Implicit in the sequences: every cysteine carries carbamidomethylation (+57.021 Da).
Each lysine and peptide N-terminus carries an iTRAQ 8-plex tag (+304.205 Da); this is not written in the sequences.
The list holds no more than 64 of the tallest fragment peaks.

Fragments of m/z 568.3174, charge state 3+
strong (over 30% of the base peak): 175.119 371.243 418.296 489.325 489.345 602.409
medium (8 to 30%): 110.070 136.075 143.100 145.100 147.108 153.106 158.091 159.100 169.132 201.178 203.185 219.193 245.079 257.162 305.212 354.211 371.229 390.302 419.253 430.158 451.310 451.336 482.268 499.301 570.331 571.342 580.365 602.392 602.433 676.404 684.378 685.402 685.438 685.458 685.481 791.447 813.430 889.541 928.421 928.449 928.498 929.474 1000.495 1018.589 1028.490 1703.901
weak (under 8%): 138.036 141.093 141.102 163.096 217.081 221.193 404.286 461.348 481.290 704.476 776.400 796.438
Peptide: IVEEHDVVGFVR (prob. 0.90)
Elemental formula: C70[13C]7H123N20[15N]O22; Mass error: -3.1 ppm; Cleavages seen: 3 of 11; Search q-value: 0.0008; Neutral mass: 1701.930 Da
Ion assignments:
110.070  Imm-H
158.091  y1-NH3
175.119  y1
257.162  y2-NH3
305.212  tag ion
390.302  a1
418.296  b1
928.498  y8
Likely interfering peptide: IALTADENAQPVR, charge 3, m/z 567.98; its peaks: y4 499.301, y5 570.331, y6 684.378, y8 928.449

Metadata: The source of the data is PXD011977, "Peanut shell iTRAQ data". Sample from Arachis hypogaea. Experimental condition: run type: fraction series; material: shell; extract: high-pH reversed-phase peptide fraction; itraq channels: mixed treatment conditions. Proteolysis: trypsin. Spectrometer: TripleTOF 5600.